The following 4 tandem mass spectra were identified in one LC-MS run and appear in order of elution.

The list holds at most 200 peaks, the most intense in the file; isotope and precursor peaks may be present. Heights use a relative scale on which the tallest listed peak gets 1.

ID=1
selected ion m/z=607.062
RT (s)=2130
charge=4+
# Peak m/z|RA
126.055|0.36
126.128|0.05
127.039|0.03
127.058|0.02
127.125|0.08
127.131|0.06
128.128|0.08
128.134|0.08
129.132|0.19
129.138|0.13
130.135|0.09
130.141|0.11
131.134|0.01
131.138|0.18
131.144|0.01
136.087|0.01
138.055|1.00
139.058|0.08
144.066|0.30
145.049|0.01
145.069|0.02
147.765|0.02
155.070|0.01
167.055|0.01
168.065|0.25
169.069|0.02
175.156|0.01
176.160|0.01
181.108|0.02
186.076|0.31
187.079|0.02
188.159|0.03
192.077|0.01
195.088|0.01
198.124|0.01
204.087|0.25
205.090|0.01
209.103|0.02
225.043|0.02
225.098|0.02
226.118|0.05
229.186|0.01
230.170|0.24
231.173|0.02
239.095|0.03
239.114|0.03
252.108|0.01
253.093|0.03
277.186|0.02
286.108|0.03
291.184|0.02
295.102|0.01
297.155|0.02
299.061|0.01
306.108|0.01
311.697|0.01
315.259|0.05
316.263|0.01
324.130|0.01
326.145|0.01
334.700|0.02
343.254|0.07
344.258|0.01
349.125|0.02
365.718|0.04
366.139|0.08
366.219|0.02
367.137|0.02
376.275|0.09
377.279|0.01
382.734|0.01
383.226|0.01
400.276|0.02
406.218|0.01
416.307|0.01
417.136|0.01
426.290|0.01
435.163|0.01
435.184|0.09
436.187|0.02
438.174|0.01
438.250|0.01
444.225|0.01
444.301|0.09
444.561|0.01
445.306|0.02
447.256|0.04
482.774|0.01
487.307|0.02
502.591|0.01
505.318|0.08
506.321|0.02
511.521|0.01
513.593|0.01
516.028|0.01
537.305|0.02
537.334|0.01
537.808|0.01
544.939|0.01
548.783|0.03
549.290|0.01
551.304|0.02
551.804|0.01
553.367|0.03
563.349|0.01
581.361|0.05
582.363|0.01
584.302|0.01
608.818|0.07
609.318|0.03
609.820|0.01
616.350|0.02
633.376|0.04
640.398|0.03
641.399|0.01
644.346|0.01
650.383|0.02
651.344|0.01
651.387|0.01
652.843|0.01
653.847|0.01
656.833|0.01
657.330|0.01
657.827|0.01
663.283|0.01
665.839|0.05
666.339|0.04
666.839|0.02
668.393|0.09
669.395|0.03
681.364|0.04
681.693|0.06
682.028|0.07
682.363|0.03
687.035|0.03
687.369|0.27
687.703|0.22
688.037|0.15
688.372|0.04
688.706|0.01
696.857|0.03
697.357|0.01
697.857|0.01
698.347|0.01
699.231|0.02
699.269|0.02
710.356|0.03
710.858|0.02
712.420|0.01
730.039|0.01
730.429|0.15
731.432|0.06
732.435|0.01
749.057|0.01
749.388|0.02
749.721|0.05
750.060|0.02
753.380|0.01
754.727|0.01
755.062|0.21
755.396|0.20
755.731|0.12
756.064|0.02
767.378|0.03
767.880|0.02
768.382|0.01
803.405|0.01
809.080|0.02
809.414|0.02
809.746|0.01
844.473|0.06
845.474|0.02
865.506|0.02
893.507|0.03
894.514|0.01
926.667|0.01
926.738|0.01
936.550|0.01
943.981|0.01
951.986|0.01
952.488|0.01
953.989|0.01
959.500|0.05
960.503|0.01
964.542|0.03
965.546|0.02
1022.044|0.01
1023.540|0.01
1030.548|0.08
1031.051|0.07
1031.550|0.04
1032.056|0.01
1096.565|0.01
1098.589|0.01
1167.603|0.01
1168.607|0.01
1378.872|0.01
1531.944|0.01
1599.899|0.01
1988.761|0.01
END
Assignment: (tmt)-ITHSPQAHDNPQEK(tmt) plus O-linked sugar of composition HexNAc1Hex1 (+365.132 Da), site not determined
Assignment confidence: 0.90
Explained peaks:
126.128  reporter
127.125  reporter
127.131  reporter
128.128  reporter
128.134  reporter
129.132  reporter
129.138  reporter
130.135  reporter
130.141  reporter
131.134  reporter
131.138  reporter
131.144  reporter
138.055  ox HexNAc fragment
139.058  ox HexNAc fragment+i
144.066  ox HexNAc fragment
145.069  ox HexNAc fragment+i
168.065  ox HexNAc-2H2O
169.069  ox HexNAc-2H2O+i
181.108  internal-AH-CO
186.076  ox HexNAc-H2O
187.079  ox HexNAc-H2O+i
198.124  internal-PQ-CO
204.087  ox HexNAc
205.090  ox HexNAc+i
209.103  internal-AH
225.098  internal-HS
226.118  internal-PQ
230.170  intact tag
231.173  intact tag+i
239.114  internal-TH
253.093  internal-HD
291.184  b_3(2+)
297.155  internal-PQA
315.259  a_1
316.263  a_1+i
324.130  internal-AHD
326.145  internal-THS
334.700  b_4(2+)
343.254  b_1
344.258  b_1+i
365.718  y_4(2+)
366.139  ox HexHexNAc
366.219  y_4(2+)+i
367.137  internal-HDN
376.275  y_1
377.279  y_1+i
438.174  internal-AHDN
444.301  b_2
445.306  b_2+i
447.256  b_6(2+)
487.307  y_2-H2O
505.318  y_2
506.321  y_2+i
548.783  y_7(2+)
549.290  y_7(2+)+i
551.304  b_8(2+)
551.804  b_8(2+)+i
553.367  a_3
581.361  b_3
582.363  b_3+i
608.818  b_9(2+)
609.318  b_9(2+)+i
609.820  b_9(2+)+2i
616.350  y_3-NH3
633.376  y_3
640.398  a_4
641.399  a_4+i
650.383  b_4-H2O
651.387  b_4-H2O+i
663.283  internal-PQAHDN
665.839  b_10(2+)
666.339  b_10(2+)+i
666.839  b_10(2+)+2i
668.393  b_4
669.395  b_4+i
687.369  Y0(3+)
687.703  Y0(3+)+i
688.037  Y0(3+)+2i
688.372  Y0(3+)+3i
696.857  y_10(2+)
697.357  y_10(2+)+i
697.857  y_10(2+)+2i
712.420  y_4-H2O
730.429  y_4
731.432  y_4+i
732.435  y_4+2i
755.062  Y1(3+)
755.396  Y1(3+)+i
755.731  Y1(3+)+2i
756.064  Y1(3+)+3i
809.080  p(3+)
809.414  p(3+)+i
809.746  p(3+)+2i
844.473  y_5
845.474  y_5+i
865.506  a_6
893.507  b_6
894.514  b_6+i
936.550  a_7
959.500  y_6
960.503  y_6+i
964.542  b_7
965.546  b_7+i
1030.548  Y0(2+)
1031.051  Y0(2+)+i
1031.550  Y0(2+)+2i
1032.056  Y0(2+)+3i

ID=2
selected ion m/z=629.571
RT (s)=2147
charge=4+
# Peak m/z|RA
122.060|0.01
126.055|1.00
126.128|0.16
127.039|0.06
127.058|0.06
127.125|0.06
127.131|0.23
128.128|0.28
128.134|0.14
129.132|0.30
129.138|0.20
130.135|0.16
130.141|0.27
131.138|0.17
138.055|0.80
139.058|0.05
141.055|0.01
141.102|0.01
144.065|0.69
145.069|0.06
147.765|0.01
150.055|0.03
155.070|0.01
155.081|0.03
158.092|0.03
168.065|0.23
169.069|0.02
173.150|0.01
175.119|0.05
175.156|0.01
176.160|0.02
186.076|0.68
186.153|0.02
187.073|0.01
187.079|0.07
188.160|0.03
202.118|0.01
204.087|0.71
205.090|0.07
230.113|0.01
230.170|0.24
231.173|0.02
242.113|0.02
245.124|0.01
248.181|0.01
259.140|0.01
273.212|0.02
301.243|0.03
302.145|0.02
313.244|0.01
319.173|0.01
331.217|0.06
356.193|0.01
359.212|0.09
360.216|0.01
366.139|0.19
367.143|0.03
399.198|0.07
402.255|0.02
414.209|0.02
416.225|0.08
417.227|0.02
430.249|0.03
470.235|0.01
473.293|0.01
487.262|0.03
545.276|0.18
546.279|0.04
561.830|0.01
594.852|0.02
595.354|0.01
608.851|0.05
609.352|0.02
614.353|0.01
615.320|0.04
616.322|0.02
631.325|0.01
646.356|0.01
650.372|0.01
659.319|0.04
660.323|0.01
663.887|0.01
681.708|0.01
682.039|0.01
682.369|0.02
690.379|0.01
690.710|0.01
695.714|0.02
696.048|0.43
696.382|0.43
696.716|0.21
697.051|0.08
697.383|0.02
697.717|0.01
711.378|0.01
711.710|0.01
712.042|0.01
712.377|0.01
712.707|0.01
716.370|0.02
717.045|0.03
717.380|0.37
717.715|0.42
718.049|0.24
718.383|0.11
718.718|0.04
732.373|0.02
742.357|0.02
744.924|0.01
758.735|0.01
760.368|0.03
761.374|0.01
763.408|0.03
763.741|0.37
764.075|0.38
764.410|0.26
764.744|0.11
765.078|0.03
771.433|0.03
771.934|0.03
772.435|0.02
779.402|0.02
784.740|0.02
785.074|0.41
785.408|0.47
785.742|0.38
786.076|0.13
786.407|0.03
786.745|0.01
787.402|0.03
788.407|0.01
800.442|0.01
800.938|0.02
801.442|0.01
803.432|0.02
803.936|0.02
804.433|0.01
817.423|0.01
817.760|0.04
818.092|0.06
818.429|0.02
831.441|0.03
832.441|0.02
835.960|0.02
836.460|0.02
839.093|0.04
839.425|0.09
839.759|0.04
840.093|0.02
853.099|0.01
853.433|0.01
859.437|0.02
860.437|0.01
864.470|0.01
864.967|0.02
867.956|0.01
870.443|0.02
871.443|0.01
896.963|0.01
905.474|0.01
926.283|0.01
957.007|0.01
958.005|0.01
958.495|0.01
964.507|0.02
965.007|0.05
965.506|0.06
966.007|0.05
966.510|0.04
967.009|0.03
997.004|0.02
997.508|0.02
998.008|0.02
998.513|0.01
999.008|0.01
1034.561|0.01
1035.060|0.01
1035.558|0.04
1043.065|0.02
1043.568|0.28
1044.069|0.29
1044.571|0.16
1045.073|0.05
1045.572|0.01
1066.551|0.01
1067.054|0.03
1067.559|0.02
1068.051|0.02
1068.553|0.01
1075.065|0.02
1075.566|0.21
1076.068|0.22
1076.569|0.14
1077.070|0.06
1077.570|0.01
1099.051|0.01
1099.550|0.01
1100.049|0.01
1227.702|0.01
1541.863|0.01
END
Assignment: (tmt)-EADNTVK(tmt)M(ox)ATQAPGSR and O-linked sugar of composition HexNAc1Hex1 (+365.132 Da), position not fixed by the fragments
Assignment confidence: 0.90
Explained peaks:
126.128  reporter
127.125  reporter
127.131  reporter
128.128  reporter
128.134  reporter
129.132  reporter
129.138  reporter
130.135  reporter
130.141  reporter
131.138  reporter
138.055  ox HexNAc fragment
139.058  ox HexNAc fragment+i
144.065  ox HexNAc fragment
145.069  ox HexNAc fragment+i
155.081  internal-PG
158.092  y_1-NH3
168.065  ox HexNAc-2H2O
169.069  ox HexNAc-2H2O+i
175.119  y_1
186.076  ox HexNAc-H2O
187.073  internal-AD
187.079  ox HexNAc-H2O+i
202.118  internal-TQ-CO
204.087  ox HexNAc
205.090  ox HexNAc+i
230.113  internal-TQ
230.170  intact tag
231.173  intact tag+i
242.113  internal-PGS
302.145  y_3-NH3
319.173  y_3
331.217  a_1
359.212  b_1
360.216  b_1+i
366.139  ox HexHexNAc
367.143  ox HexHexNAc+i
399.198  y_4-NH3
402.255  a_2
416.225  y_4
417.227  y_4+i
430.249  b_2
487.262  y_5
545.276  b_3
546.279  b_3+i
608.851  b_7(2+)
609.352  b_7(2+)+i
615.320  y_6
616.322  y_6+i
631.325  a_4
659.319  b_4
660.323  b_4+i
682.369  b_8(2+)
716.370  y_7
717.380  Y0(3+)
717.715  Y0(3+)+i
718.049  Y0(3+)+2i
718.383  Y0(3+)+3i
732.373  a_5
742.357  b_5-H2O
760.368  b_5
761.374  b_5+i
771.433  y_13-CH4SO(2+)
771.934  y_13-CH4SO(2+)+i
772.435  y_13-CH4SO(2+)+2i
785.074  Y1(3+)
785.408  Y1(3+)+i
785.742  Y1(3+)+2i
786.076  Y1(3+)+3i
803.432  y_13(2+)
803.936  y_13(2+)+i
804.433  y_13(2+)+2i
831.441  a_6
832.441  a_6+i
839.093  p(3+)
839.425  p(3+)+i
839.759  p(3+)+2i
840.093  p(3+)+3i
859.437  b_6
860.437  b_6+i
870.443  y_9-CH4SO
871.443  y_9-CH4SO+i
1075.566  Y0(2+)
1076.068  Y0(2+)+i
1076.569  Y0(2+)+2i
1077.070  Y0(2+)+3i
1227.702  y_10-CH4SO
1541.863  y_13-CH4SO

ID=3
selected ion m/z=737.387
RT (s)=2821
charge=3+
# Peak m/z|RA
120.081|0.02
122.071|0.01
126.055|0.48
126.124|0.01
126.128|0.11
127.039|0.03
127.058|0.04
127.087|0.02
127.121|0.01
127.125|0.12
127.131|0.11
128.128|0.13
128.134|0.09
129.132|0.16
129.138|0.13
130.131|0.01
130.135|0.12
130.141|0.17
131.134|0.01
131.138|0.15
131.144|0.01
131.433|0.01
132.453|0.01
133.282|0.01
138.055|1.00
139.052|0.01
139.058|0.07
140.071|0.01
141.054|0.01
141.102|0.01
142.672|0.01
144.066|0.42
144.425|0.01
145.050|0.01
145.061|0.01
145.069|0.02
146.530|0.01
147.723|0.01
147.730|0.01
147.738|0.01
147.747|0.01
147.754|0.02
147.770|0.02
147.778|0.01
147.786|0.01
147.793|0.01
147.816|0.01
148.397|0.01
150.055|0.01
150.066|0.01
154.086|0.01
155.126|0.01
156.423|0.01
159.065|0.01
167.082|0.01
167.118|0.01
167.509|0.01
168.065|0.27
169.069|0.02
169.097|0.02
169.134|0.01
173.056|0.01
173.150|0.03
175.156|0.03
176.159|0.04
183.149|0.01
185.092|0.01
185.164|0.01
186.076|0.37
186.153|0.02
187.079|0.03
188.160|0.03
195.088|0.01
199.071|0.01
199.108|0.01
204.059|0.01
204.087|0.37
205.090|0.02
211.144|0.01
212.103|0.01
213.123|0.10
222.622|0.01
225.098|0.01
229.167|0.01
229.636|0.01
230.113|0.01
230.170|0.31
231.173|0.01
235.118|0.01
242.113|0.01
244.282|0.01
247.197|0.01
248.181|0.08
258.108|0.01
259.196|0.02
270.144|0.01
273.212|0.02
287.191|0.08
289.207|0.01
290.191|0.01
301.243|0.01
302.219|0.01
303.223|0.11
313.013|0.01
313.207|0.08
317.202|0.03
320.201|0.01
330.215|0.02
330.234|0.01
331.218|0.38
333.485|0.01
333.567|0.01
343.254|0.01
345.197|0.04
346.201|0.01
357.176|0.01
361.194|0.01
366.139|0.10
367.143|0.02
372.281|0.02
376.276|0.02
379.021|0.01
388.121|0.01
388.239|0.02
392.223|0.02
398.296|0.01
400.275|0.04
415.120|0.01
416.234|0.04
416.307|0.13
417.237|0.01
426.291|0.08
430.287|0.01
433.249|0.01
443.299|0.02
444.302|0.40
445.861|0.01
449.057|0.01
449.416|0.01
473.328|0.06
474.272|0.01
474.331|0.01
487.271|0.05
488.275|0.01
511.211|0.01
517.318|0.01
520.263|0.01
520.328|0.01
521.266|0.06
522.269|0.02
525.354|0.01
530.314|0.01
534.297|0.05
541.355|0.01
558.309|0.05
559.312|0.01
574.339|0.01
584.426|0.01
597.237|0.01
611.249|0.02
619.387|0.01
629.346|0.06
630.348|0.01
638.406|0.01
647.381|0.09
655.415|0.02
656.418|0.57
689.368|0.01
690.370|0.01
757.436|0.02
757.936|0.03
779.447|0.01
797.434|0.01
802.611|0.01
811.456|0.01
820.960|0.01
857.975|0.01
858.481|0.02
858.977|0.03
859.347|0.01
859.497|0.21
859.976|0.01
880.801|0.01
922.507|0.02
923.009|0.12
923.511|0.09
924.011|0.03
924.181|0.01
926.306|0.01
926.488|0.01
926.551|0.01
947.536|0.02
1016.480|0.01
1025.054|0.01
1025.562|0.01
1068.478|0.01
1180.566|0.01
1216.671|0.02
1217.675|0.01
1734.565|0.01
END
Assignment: (tmt)-DAAAAPATPATGTGSK(tmt) + O-linked sugar of composition HexNAc1Hex1 (+365.132 Da) (site open)
Assignment confidence: 0.90
Explained peaks:
126.124  reporter
126.128  reporter
127.121  reporter
127.125  reporter
127.131  reporter
128.128  reporter
128.134  reporter
129.132  reporter
129.138  reporter
130.131  reporter
130.135  reporter
130.141  reporter
131.134  reporter
131.138  reporter
131.144  reporter
138.055  ox HexNAc fragment
139.058  ox HexNAc fragment+i
141.102  internal-AP-CO
144.066  ox HexNAc fragment
145.061  internal-GS
168.065  ox HexNAc-2H2O
169.069  ox HexNAc-2H2O+i
169.097  internal-AP
186.076  ox HexNAc-H2O
187.079  ox HexNAc-H2O+i
199.108  internal-TP
204.087  ox HexNAc
205.090  ox HexNAc+i
212.103  internal-ATG-H2O
230.113  internal-ATG
230.170  intact tag
231.173  intact tag+i
270.144  internal-PAT
317.202  a_1
345.197  b_1
346.201  b_1+i
366.139  ox HexHexNAc
367.143  ox HexHexNAc+i
376.276  y_1
388.239  a_2
416.234  b_2
417.237  b_2+i
487.271  b_3
488.275  b_3+i
530.314  a_4
558.309  b_4
559.312  b_4+i
629.346  b_5
630.348  b_5+i
923.009  Y0(2+)
923.511  Y0(2+)+i
924.011  Y0(2+)+2i
947.536  y_8
1216.671  y_11
1217.675  y_11+i

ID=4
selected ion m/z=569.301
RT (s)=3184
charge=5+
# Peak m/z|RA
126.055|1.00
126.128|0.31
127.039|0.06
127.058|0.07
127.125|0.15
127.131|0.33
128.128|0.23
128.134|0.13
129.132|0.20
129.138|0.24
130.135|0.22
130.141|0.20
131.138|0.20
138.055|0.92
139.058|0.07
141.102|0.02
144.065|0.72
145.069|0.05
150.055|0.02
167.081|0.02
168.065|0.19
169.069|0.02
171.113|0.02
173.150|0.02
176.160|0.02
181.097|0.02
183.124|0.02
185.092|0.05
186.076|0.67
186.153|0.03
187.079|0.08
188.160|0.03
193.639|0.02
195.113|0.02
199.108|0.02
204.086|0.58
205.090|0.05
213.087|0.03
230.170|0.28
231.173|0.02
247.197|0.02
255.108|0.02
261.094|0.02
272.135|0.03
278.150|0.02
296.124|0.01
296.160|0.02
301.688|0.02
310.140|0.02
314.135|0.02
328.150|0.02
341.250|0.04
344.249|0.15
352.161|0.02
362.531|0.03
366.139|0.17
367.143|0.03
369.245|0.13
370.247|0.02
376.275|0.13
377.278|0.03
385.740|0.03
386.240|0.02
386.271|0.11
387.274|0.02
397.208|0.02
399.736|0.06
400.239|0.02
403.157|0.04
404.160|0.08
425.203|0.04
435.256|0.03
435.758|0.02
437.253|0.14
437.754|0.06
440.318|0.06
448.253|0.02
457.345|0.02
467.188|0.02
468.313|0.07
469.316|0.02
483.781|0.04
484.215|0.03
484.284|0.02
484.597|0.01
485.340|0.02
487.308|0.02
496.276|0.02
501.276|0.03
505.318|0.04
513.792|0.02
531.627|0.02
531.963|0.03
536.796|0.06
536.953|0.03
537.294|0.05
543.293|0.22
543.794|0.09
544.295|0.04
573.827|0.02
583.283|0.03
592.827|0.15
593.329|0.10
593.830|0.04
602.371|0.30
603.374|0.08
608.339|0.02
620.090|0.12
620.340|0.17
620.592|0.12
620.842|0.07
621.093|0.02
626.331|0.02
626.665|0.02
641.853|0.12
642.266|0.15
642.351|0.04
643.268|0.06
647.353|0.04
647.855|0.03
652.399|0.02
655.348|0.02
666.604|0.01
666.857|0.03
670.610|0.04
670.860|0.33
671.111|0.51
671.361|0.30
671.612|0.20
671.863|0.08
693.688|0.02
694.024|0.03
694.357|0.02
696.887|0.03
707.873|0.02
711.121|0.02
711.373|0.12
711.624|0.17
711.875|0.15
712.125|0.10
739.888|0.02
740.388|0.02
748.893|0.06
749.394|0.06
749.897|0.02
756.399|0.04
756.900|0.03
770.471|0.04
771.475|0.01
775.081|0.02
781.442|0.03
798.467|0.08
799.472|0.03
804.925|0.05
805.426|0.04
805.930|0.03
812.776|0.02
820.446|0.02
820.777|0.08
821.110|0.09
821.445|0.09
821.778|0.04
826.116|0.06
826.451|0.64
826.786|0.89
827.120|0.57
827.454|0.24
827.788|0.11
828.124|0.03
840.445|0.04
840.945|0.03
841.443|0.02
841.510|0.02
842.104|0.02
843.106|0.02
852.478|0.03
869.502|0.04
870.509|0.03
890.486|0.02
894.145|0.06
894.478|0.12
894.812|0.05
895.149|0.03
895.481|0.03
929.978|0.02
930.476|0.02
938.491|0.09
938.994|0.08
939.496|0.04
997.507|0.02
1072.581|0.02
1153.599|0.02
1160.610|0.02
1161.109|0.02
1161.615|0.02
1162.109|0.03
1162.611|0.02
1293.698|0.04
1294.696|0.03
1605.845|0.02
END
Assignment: (tmt)-RVPSEAPPTEVPDRDPEK(tmt) and O-linked sugar of composition HexNAc1Hex1 (+365.132 Da), position not fixed by the fragments
Assignment confidence: 0.90
Explained peaks:
126.128  reporter
127.125  reporter
127.131  reporter
128.128  reporter
128.134  reporter
129.132  reporter
129.138  reporter
130.135  reporter
130.141  reporter
131.138  reporter
138.055  ox HexNAc fragment
139.058  ox HexNAc fragment+i
144.065  ox HexNAc fragment
145.069  ox HexNAc fragment+i
167.081  internal-PS-H2O
168.065  ox HexNAc-2H2O
169.069  ox HexNAc-2H2O+i
171.113  internal-PT-CO
181.097  internal-PT-H2O
185.092  internal-PS
186.076  ox HexNAc-H2O
187.079  ox HexNAc-H2O+i
193.639  b_1(2+)
195.113  internal-PP
199.108  internal-PT
204.086  ox HexNAc
205.090  ox HexNAc+i
213.087  internal-PD
230.170  intact tag
231.173  intact tag+i
272.135  internal-DR
278.150  internal-PPT-H2O
296.124  internal-PSE-H2O
296.160  internal-PPT
310.140  internal-PTE-H2O
314.135  internal-PSE
328.150  internal-PTE
362.531  y_7(3+)
366.139  ox HexHexNAc
367.143  ox HexHexNAc+i
376.275  y_1
377.278  y_1+i
386.271  b_1
387.274  b_1+i
399.736  b_5(2+)
400.239  b_5(2+)+i
425.203  internal-PPTE
435.256  b_6(2+)
435.758  b_6(2+)+i
437.253  y_5(2+)
437.754  y_5(2+)+i
457.345  a_2
468.313  b_2-NH3
469.316  b_2-NH3+i
483.781  b_7(2+)
484.215  internal-PDRD
484.284  b_7(2+)+i
485.340  b_2
487.308  y_2-H2O
505.318  y_2
536.953  y_12(3+)
543.293  y_7(2+)
543.794  y_7(2+)+i
544.295  y_7(2+)+2i
573.827  b_9-H2O(2+)
592.827  y_8(2+)
593.329  y_8(2+)+i
593.830  y_8(2+)+2i
602.371  y_3
603.374  y_3+i
620.090  Y0(4+)
620.340  Y0(4+)+i
620.592  Y0(4+)+2i
620.842  Y0(4+)+3i
647.353  b_10(2+)
647.855  b_10(2+)+i
670.860  Y1(4+)
671.111  Y1(4+)+i
671.361  Y1(4+)+2i
671.612  Y1(4+)+3i
696.887  b_11(2+)
707.873  y_10(2+)
711.373  p(4+)
711.624  p(4+)+i
711.875  p(4+)+2i
712.125  p(4+)+3i
756.399  y_11(2+)
756.900  y_11(2+)+i
770.471  a_5
771.475  a_5+i
781.442  b_5-NH3
798.467  b_5
799.472  b_5+i
804.925  y_12(2+)
805.426  y_12(2+)+i
805.930  y_12(2+)+2i
826.451  Y0(3+)
826.786  Y0(3+)+i
827.120  Y0(3+)+2i
827.454  Y0(3+)+3i
840.445  y_13(2+)
840.945  y_13(2+)+i
841.443  y_13(2+)+2i
841.510  a_6
852.478  b_6-NH3
869.502  b_6
870.509  b_6+i
894.145  Y1(3+)
894.478  Y1(3+)+i
894.812  Y1(3+)+2i
895.149  Y1(3+)+3i
929.978  b_15-NH3(2+)
930.476  b_15-NH3(2+)+i
938.491  b_15(2+)
938.994  b_15(2+)+i
939.496  b_15(2+)+2i
1293.698  b_10
1294.696  b_10+i

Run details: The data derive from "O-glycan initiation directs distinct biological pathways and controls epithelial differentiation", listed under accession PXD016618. The sample was obtained from Homo sapiens. The study asks which biological pathways depend on each of the three main O-glycan initiating enzymes (GalNAc-T1, T2, T3) in keratinocytes. Isogenic HaCaT knockout lines were compared with wild type using transcriptomics, phosphoproteomics and differential O-glycoproteomics. These runs are high pH fractions of one TMT10plex-labelled mix of wild type and knockout clones, enriched for O-glycopeptides by Jacalin lectin. Reduction, alkylation, tryptic digestion, neuraminidase desialylation, TMT10plex labelling of wild type and GALNT1/2/3 knockout clones, Jacalin lectin weak affinity enrichment, high pH fractionation; nanoLC on Orbitrap Fusion with HCD/ETD fragmentation. Sample conditions: run type: fraction series; strain: HaCaT; material: keratinocyte cell line; extract: Jacalin lectin enriched desialylated O-glycopeptides; method: TMT10plex, Orbitrap Fusion, HCD/ETD; mixed conditions: wild type, GALNT1 knockout, GALNT2 knockout, GALNT3 knockout (three clones each); fraction: high pH fraction 3. The proteins had been digested by trypsin.